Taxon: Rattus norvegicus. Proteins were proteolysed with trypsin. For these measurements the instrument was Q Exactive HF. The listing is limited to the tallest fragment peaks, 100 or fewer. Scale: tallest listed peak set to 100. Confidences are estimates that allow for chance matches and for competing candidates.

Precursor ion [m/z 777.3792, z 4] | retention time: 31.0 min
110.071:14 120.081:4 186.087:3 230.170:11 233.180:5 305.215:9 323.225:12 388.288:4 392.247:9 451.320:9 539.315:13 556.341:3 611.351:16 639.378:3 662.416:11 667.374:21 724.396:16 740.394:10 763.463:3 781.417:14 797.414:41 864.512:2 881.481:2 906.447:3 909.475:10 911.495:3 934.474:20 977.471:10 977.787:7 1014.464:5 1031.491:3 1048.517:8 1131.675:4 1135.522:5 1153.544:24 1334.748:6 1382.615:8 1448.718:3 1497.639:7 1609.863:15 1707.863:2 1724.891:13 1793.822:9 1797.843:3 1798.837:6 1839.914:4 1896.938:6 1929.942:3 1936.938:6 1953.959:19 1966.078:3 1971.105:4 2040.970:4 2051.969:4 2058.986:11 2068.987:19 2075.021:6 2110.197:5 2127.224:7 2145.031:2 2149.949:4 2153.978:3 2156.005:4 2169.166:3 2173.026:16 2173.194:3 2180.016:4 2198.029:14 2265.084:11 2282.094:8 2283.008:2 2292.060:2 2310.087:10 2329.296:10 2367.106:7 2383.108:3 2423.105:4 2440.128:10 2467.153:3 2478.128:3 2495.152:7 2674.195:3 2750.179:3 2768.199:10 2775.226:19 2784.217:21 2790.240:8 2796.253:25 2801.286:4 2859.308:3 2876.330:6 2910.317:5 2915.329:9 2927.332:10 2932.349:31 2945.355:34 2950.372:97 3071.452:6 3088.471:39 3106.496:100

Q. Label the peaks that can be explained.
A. 451.320 (y1+ +K[TMTpro]), 611.351 (y2+ +C[Carbamidomethyl]), 740.394 (y3+ +E), 797.414 (y4+ +G), 934.474 (y5+ +H), 1048.517 (y6+ +N), 1609.863 (y8+ +K[TMTpro]E), 1724.891 (y9+ +D), 1839.914 (y10+ +D), 1896.938 (y11+ +G), 1953.959 (y12+ +G), 2068.987 (y13+ +D), 2198.029 (y14+ +E), 2383.108 (y16+ +GQ), 2440.128 (y17+ +G), 392.247 (b1+ +[TMTpro]-S), 539.315 (b2+ +F), 667.374 (b3+ +Q), 724.396 (b4+ +G), 781.417 (b5+ +G), 909.475 (b6+ +Q), 1153.544 (b8+ +ED), 1382.615 (b11+ +GGD), 1497.639 (b12+ +D), 1929.942 (b13+ +K[TMTpro]), 2058.986 (b14+ +E), 2173.026 (b15+ +N), 2310.087 (b16+ +H), 2367.106 (b17+ +G), 1031.491 (y6-NH3+), 1707.863 (y9-NH3+), 1936.938 (y12-NH3+), 2051.969 (y13-NH3+), 2180.016 (y14-H2O+), 2423.105 (y17-NH3+), 2040.970 (b14-H2O+), 2156.005 (b15-NH3+), 2292.060 (b16-H2O+), 2478.128 (b18-H2O+), 639.378 (a3+), 881.481 (a6+), 2145.031 (a15+), 2282.094 (a16+), 3106.496 (precursor+), 186.087 (internal-QG), 110.071 (immonium H), 120.081 (immonium F), 305.215 (whole tag)

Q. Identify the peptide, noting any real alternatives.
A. [TMTpro]-SFQGGQEDGGDDK[TMTpro]ENHGEC[Carbamidomethyl]K[TMTpro]
Assignment confidence: 99%